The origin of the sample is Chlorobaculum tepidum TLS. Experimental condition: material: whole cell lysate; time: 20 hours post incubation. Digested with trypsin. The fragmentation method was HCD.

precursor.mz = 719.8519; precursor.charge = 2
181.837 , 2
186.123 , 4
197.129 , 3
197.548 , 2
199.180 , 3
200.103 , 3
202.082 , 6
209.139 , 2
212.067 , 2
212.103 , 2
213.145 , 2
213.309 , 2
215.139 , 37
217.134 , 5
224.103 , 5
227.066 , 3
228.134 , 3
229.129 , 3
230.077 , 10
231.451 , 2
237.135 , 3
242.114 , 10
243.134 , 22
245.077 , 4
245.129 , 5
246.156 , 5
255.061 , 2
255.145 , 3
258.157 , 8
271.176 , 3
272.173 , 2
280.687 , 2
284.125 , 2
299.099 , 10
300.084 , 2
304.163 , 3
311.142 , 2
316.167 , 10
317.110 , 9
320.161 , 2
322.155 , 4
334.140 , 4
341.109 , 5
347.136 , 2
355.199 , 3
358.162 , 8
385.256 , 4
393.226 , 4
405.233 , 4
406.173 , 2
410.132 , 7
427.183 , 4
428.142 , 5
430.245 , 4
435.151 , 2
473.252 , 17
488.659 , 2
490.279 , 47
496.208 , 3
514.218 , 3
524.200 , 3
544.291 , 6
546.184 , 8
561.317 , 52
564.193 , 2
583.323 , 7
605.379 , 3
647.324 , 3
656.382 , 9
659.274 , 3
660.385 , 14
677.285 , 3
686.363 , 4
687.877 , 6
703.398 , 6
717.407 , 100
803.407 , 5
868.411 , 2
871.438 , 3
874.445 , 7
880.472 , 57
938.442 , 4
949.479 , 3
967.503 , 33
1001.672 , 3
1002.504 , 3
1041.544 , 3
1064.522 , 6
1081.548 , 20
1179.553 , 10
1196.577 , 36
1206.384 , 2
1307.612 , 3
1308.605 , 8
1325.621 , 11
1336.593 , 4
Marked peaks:
- y2, 246.156
- y3, 393.226
- y4, 490.279
- y5, 561.317
- y6, 660.385
- y7, 717.407
- y8, 880.472
- y9, 967.503
- y10, 1081.548
- y11, 1196.577
- y12, 1325.621
- b2, 243.134
- b3, 358.162
- y2-17, 229.129
- y4-17, 473.252
- y5-17, 544.291
- y10-17, 1064.522
- y11-17, 1179.553
- y12-18, 1307.612
- a2, 215.139
- internal NS, 202.082
- internal PF-28, 217.134
- internal ED-18, 227.066
- internal GVA, 228.134
- internal DN, 230.077
- internal ED, 245.077
- internal PF, 245.129
- internal DNS-18, 299.099
- internal APF, 316.167
- internal DNS, 317.110
- internal YGV, 320.161
Proposed peptide: IEDNSYGVAPFAR - confident
Chemical formula: C64H95N17O21
Matched intensity: 70%
Source protein: tRNA N6-adenosine threonylcarbamoyltransferase (tsaD, Q8KGA4)
Position in protein: 332-344
Observed mass: 1437.689 Da